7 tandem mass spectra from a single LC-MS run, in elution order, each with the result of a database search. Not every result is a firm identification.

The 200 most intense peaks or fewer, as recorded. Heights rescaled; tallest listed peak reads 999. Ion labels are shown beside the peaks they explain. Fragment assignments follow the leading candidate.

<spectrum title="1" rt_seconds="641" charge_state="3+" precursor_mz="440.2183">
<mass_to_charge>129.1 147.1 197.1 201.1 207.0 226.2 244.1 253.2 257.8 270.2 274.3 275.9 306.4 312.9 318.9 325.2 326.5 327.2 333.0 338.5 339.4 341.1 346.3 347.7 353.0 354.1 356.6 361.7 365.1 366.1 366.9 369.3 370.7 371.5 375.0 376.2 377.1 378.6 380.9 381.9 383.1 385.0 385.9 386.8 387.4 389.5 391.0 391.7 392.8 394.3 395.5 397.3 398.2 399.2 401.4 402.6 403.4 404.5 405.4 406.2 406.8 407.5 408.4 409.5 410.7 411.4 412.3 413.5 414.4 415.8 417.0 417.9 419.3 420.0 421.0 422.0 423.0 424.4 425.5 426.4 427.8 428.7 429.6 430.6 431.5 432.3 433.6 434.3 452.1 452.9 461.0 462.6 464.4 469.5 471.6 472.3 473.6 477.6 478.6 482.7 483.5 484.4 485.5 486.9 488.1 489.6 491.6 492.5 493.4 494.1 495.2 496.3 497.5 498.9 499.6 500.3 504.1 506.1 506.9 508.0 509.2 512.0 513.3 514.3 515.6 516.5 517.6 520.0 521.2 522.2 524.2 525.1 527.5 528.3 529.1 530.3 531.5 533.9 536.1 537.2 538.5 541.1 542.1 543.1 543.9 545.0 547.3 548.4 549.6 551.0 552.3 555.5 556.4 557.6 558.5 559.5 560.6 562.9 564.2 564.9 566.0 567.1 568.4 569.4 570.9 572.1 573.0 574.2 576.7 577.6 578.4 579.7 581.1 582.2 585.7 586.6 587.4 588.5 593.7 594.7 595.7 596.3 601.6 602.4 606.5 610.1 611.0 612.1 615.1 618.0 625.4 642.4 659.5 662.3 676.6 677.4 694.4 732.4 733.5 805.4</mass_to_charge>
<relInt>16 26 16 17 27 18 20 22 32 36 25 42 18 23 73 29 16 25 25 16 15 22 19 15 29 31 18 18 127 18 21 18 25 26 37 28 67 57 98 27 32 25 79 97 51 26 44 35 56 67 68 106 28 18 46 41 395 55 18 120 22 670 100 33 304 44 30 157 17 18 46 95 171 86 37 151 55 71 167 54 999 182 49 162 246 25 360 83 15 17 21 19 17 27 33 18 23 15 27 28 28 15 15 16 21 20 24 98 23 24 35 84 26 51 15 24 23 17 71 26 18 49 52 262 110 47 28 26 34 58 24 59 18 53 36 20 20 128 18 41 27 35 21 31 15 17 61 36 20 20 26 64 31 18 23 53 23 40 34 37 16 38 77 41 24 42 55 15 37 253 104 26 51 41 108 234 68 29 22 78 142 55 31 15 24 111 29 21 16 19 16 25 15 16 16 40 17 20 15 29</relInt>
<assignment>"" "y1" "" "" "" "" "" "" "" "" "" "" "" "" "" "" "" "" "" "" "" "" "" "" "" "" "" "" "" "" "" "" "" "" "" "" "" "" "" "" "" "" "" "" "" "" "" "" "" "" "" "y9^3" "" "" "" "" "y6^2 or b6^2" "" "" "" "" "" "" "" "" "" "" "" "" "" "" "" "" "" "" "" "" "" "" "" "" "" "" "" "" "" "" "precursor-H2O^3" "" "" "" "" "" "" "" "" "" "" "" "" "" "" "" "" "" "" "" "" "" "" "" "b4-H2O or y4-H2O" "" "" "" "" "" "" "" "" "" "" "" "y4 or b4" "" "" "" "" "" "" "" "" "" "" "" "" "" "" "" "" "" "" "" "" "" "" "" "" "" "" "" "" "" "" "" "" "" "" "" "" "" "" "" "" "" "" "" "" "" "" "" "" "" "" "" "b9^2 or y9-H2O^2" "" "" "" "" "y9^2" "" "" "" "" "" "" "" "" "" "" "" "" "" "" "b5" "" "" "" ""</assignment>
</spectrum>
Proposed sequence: ERLDYQHTEK
P(correct): 0.95
Modified residues: none
Molecular formula: C56H87N17O20
Theoretical neutral mass: 1317.6313 Da
Mass error: +1.3 ppm
Taxon: Bacillus subtilis

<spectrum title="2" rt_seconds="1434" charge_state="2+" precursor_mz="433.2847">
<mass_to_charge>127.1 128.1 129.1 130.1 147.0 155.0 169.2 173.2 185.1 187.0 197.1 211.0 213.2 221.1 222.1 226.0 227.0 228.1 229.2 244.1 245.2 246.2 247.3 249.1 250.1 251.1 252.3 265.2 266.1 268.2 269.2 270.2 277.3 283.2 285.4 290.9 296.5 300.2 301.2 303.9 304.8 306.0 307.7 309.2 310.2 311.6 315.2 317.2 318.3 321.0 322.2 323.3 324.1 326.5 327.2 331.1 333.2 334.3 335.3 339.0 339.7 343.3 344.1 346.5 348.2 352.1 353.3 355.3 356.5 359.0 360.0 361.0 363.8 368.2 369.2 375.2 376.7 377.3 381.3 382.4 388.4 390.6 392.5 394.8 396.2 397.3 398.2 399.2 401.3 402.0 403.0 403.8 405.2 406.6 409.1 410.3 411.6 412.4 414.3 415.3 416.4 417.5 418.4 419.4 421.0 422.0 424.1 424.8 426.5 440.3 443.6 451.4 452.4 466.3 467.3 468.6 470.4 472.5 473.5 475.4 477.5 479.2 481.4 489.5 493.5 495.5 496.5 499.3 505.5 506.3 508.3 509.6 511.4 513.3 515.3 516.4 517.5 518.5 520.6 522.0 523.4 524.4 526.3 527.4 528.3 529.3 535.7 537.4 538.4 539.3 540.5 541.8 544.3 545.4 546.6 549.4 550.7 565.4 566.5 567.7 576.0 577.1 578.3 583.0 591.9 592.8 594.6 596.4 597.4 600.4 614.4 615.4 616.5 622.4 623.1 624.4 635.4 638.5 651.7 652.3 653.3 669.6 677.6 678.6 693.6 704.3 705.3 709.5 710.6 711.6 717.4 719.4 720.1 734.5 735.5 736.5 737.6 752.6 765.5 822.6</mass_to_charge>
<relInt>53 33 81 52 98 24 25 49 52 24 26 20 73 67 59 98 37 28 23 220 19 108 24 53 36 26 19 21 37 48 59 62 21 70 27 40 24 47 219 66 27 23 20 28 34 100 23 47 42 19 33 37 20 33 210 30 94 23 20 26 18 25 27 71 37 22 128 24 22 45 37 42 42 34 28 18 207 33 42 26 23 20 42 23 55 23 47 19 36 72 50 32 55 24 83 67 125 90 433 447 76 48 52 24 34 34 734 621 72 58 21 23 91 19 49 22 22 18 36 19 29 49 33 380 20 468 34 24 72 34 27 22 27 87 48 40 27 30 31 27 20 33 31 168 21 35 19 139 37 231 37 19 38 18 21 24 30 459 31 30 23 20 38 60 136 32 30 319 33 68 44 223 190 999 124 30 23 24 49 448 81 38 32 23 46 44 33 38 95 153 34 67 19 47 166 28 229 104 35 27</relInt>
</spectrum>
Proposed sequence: no confident match

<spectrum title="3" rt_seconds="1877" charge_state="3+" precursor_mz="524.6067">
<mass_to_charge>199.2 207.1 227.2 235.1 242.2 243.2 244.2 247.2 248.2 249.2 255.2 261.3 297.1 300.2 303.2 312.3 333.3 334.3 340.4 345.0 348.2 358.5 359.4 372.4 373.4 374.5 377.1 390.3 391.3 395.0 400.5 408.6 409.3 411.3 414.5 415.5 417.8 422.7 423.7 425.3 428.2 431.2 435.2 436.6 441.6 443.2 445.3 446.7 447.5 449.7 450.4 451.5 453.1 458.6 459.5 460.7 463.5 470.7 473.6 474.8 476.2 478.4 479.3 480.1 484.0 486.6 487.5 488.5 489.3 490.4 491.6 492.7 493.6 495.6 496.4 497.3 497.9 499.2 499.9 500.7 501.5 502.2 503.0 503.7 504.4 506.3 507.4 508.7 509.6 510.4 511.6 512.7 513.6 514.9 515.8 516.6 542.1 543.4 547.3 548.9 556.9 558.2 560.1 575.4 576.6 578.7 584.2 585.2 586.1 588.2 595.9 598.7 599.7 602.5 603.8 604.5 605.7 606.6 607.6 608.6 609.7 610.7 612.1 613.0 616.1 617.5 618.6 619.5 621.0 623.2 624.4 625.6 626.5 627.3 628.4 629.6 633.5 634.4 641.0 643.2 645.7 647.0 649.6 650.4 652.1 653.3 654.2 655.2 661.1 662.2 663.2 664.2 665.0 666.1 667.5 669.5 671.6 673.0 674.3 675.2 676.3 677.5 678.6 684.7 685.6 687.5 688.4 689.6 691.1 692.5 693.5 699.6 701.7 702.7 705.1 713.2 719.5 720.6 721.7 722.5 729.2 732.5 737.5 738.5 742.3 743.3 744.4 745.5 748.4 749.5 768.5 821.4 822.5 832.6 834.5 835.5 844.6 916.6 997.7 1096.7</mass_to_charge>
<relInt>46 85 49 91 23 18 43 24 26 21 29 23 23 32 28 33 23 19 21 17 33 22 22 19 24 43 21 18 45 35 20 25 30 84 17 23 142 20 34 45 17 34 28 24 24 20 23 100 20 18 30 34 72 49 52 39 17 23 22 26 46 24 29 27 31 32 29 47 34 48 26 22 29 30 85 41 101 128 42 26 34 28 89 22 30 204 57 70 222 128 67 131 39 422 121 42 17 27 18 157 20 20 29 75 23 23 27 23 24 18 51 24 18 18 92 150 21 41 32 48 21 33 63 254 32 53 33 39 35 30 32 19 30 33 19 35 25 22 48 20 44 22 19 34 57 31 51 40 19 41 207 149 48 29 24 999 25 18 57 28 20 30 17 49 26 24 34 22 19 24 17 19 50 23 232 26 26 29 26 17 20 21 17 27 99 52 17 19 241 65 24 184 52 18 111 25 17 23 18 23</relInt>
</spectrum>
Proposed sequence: unknown

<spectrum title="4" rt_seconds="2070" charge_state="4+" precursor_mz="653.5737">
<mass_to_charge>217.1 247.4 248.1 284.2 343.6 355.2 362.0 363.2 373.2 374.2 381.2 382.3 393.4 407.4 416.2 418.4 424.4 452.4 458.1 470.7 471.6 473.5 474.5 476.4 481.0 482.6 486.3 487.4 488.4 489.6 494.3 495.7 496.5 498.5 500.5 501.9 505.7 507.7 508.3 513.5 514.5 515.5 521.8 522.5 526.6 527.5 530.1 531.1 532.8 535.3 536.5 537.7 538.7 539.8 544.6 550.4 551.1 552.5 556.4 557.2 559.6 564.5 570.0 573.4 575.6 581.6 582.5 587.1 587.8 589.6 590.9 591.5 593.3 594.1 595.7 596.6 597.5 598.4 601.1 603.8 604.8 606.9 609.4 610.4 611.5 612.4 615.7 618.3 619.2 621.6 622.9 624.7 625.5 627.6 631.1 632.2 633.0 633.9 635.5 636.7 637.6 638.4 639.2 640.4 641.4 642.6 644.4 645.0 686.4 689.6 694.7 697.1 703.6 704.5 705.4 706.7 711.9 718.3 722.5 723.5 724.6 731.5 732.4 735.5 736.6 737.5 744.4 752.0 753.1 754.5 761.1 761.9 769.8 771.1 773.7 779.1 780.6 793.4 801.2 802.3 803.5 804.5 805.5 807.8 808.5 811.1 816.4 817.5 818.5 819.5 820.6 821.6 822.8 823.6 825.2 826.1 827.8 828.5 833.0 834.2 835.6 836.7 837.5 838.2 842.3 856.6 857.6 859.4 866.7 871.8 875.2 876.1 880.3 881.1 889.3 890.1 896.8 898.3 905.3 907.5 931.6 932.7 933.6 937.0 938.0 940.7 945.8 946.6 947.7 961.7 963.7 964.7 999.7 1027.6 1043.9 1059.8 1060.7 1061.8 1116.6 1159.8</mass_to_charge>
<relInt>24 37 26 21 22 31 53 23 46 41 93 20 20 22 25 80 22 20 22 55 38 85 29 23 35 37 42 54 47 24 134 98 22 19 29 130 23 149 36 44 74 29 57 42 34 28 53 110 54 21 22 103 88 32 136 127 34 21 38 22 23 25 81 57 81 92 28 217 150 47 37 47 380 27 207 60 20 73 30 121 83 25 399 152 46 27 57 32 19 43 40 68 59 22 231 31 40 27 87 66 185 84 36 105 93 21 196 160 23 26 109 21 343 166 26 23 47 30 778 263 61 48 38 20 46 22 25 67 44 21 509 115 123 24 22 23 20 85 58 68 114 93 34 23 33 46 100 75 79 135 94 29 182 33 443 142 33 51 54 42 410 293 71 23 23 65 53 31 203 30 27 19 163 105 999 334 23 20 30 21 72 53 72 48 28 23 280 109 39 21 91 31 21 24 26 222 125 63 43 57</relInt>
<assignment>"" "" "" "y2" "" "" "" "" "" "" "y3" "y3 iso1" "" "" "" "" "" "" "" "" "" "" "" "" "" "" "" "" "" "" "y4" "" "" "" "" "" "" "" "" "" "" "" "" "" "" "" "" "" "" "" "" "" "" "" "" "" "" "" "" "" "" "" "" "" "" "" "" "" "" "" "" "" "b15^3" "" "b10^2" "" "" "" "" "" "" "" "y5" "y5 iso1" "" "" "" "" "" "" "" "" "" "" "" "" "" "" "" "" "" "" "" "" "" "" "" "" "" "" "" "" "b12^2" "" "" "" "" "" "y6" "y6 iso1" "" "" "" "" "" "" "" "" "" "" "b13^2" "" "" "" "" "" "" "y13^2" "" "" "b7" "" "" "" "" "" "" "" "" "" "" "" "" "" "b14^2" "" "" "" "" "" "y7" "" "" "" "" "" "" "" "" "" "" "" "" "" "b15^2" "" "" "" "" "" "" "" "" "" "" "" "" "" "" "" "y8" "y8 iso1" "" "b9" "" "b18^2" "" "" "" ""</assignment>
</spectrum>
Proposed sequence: (+26)-RGMMTTVHSYTNDQQILDLPHK
P(correct): 0.70

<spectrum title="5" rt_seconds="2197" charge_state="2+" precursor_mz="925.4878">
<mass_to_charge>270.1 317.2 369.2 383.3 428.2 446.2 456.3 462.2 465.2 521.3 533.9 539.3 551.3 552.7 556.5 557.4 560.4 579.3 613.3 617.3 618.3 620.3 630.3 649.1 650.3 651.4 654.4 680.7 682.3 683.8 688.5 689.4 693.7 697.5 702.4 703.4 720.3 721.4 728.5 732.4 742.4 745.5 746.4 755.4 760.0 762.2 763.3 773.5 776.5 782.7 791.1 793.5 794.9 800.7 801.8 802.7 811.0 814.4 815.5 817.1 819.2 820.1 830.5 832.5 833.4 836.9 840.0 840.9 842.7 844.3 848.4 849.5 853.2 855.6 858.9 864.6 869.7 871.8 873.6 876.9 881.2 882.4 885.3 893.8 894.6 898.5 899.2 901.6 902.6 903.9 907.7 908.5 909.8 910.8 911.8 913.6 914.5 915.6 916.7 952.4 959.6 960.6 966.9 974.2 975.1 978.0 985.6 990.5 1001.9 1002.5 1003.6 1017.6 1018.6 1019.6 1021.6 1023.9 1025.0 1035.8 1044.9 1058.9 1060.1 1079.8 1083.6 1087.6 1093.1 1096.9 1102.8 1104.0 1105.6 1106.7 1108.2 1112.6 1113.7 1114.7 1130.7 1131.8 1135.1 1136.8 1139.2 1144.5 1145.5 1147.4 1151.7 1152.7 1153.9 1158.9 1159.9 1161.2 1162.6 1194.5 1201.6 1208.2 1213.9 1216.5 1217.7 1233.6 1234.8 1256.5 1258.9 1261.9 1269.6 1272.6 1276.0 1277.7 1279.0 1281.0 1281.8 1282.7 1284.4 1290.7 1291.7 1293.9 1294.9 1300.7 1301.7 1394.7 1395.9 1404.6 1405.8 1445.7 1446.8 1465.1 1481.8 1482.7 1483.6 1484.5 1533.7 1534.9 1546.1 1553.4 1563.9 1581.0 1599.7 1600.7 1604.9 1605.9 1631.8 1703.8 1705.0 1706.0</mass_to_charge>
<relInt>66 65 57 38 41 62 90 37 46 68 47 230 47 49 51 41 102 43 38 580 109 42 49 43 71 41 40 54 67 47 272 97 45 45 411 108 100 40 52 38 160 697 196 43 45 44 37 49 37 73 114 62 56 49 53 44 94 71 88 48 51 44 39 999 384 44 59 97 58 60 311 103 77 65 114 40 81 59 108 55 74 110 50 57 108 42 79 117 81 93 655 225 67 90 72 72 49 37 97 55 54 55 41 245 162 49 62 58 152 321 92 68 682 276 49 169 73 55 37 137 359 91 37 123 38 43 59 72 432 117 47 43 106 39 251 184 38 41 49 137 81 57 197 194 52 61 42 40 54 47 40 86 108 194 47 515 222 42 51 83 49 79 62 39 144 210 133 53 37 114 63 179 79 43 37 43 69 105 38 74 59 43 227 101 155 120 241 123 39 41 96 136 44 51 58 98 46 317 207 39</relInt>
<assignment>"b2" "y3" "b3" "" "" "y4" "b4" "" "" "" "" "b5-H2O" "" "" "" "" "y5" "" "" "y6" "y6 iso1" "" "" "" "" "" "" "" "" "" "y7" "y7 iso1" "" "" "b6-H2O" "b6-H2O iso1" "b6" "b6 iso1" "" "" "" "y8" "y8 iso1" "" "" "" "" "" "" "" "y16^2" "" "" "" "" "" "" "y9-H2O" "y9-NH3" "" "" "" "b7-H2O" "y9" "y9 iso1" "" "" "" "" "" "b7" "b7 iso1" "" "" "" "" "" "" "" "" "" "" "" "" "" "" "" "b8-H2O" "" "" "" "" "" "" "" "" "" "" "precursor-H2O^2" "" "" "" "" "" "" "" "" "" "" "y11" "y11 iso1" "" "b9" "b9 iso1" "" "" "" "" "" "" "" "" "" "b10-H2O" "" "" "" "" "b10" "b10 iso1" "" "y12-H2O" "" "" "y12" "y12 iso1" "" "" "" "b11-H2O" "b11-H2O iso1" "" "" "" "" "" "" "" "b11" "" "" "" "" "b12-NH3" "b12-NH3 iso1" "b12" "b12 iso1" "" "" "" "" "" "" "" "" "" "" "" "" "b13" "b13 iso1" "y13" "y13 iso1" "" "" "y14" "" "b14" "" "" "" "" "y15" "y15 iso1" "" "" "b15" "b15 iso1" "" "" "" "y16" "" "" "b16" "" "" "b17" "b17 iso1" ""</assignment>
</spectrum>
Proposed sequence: (cam)-VIVSTYQAVSGAGNEAVK
P(correct): 0.75

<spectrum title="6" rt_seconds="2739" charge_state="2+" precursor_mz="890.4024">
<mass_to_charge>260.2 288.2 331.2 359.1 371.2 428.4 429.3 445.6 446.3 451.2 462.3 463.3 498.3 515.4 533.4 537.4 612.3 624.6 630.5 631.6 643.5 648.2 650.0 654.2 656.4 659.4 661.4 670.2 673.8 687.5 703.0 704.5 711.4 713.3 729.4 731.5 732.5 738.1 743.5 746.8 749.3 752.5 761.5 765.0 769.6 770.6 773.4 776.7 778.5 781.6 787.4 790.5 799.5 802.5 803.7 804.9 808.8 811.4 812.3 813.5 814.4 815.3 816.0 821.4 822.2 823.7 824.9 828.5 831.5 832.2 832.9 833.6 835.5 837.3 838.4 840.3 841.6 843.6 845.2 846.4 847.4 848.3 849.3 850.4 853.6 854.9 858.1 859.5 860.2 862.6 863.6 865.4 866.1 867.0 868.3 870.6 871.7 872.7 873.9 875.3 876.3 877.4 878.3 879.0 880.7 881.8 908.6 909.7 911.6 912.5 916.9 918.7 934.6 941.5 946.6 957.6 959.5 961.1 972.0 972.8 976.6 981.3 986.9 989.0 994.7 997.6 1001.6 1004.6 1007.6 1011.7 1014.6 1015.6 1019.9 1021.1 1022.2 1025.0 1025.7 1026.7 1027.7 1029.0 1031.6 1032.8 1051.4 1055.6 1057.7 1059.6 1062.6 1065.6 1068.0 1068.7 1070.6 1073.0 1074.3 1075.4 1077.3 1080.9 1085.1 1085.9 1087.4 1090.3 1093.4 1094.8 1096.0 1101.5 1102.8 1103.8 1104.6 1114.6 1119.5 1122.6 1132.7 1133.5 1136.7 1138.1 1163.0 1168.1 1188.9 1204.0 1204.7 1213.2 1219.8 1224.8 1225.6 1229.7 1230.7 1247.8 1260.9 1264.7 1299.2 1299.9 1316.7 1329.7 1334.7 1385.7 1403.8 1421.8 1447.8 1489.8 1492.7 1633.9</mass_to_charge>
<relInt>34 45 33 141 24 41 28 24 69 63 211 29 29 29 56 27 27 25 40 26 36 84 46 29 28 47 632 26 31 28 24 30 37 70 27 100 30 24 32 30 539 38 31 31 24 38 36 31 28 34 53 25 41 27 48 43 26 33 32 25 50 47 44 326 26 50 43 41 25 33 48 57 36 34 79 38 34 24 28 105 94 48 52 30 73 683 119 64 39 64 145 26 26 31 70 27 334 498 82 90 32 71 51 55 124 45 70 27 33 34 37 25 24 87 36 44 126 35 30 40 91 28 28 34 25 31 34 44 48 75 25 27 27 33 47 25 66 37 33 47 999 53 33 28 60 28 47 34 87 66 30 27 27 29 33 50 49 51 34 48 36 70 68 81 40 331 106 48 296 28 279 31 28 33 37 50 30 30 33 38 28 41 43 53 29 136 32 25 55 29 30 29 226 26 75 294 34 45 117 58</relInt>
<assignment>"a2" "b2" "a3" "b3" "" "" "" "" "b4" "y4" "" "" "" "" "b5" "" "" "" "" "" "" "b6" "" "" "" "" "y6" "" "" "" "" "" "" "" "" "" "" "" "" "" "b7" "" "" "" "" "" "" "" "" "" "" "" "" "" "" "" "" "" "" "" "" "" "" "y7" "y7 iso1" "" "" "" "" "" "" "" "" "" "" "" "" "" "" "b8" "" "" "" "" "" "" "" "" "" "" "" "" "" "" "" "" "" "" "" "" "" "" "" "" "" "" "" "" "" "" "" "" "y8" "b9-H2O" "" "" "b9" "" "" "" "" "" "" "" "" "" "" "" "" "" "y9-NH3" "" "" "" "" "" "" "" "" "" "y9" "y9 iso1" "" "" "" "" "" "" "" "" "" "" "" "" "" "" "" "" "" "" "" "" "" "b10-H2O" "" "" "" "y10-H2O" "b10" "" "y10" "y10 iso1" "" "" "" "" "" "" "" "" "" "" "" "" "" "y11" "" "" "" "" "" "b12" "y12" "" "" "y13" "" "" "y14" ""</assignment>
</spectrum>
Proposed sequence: (+26)-NFASSDTPLC(cam)PLC(cam)GSK
P(correct): 0.90
Modified residues: an acetaldehyde adduct on the N-terminus, carbamidomethylation on C10 and carbamidomethylation on C13
Theoretical neutral mass: 1778.7968 Da
Mass error: -3.7 ppm
Taxon: Bacillus subtilis

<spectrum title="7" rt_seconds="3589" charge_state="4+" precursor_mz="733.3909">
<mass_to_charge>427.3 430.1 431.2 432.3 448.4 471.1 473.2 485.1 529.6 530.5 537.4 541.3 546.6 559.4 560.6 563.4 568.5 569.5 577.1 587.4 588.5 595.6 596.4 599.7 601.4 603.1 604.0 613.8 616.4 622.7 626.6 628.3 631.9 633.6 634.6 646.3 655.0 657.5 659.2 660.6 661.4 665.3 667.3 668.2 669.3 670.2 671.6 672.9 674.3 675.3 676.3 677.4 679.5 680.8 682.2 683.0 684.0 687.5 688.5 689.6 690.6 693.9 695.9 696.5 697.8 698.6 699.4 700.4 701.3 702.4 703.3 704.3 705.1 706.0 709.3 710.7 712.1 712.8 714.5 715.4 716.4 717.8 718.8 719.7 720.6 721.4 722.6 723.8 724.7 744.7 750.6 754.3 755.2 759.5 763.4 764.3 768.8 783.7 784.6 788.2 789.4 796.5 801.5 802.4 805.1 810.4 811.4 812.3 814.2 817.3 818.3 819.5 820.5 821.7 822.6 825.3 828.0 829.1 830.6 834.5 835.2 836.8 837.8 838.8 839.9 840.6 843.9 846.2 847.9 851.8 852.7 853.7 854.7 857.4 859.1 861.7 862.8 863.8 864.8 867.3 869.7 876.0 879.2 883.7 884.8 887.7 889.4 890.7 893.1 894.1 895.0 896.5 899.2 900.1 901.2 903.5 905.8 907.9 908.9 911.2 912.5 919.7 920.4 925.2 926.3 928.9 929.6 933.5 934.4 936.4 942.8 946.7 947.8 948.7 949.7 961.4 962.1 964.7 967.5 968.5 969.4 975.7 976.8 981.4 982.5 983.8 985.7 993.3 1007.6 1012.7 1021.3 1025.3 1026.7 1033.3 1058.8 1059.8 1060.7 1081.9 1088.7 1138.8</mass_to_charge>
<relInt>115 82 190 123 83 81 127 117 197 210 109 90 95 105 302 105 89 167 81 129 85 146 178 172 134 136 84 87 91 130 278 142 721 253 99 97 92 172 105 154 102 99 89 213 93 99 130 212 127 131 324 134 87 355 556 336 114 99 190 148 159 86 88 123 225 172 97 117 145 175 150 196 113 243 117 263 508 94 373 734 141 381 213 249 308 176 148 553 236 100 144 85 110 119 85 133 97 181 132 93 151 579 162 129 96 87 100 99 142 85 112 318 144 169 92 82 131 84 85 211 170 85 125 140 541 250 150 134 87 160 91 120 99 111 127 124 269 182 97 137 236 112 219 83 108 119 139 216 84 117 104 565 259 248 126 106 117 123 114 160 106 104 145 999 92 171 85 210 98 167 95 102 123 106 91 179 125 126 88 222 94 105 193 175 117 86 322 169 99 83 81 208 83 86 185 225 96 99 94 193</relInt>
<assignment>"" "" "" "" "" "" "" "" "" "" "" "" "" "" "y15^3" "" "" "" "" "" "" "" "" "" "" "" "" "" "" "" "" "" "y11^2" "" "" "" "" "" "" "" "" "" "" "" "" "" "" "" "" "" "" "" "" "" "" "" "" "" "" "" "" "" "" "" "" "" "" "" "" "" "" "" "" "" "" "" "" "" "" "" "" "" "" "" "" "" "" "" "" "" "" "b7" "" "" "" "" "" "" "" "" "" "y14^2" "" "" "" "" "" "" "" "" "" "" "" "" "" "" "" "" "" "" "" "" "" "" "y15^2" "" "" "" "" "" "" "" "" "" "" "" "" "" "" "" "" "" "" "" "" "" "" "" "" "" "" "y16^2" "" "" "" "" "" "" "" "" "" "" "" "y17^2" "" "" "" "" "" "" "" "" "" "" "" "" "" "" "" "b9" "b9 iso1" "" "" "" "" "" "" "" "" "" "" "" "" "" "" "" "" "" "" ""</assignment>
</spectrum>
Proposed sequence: LLQENGVDVIGISEVTGFPEIMDGRLK picked at isotope +1
P(correct): 0.99
Modified residues: none
Molecular formula: C129H213N33O42S
Theoretical neutral mass: 2928.5267 Da
Taxon: Bacillus subtilis

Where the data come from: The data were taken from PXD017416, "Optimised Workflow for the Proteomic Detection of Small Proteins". Source organism: Bacillus subtilis subsp. subtilis str. 168. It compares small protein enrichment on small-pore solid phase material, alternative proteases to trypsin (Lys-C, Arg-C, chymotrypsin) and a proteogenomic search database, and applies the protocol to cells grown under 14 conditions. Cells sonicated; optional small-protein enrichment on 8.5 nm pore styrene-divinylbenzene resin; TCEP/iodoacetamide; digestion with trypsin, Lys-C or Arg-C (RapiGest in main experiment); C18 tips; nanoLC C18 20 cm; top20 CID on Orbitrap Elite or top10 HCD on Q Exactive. Recorded for this sample: strain: 168 trp+; material: cells (intracellular proteins); extract: Lys-C digest; method: LTQ Orbitrap Elite, CID. Enzymatic digestion was performed using trypsin. Frag. method: CID. Fragment masses are of low resolution, good to about 0.5 m/z.